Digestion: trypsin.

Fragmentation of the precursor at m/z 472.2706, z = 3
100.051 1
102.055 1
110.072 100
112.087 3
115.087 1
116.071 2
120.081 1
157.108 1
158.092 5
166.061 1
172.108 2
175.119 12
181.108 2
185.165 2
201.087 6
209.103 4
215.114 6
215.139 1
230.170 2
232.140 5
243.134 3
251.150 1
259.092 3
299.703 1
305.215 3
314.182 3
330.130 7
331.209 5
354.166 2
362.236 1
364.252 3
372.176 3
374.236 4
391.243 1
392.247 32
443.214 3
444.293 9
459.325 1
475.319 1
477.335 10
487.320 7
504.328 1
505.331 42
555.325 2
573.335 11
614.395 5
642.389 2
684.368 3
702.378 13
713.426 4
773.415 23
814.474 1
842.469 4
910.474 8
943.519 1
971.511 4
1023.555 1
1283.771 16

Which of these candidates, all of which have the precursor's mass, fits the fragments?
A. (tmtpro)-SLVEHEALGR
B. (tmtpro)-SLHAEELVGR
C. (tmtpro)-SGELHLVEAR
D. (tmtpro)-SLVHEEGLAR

Choice B, (tmtpro)-SLHAEELVGR.

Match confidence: 0.99
Marked peaks: [(102.055, "immonium E"), (110.072, "immonium H"), (112.087, "immonium R-NH3"), (157.108, "y(1)-H2O"), (158.092, "y(1)-NH3"), (175.119, "y(1)"), (181.108, "int HA-CO"), (201.087, "int AE"), (209.103, "int HA"), (215.114, "y(2)-NH3"), (215.139, "int EL-CO"), (232.140, "y(2)"), (243.134, "int EL"), (251.150, "int LH"), (259.092, "int EE"), (305.215, "tag ion"), (314.182, "y(3)-NH3"), (330.130, "int AEE"), (331.209, "y(3)"), (354.166, "int EEL-H2O"), (364.252, "a(1)"), (372.176, "int EEL"), (392.247, "b(1)"), (443.214, "int AEEL"), (444.293, "y(4)"), (477.335, "a(2)"), (487.320, "b(2)-H2O"), (505.331, "b(2)"), (555.325, "y(5)-H2O"), (573.335, "y(5)"), (614.395, "a(3)"), (642.389, "b(3)"), (684.368, "y(6)-H2O"), (702.378, "y(6)"), (713.426, "b(4)"), (773.415, "y(7)"), (814.474, "a(5)"), (842.469, "b(5)"), (910.474, "y(8)"), (943.519, "a(6)"), (971.511, "b(6)"), (1023.555, "y(9)")]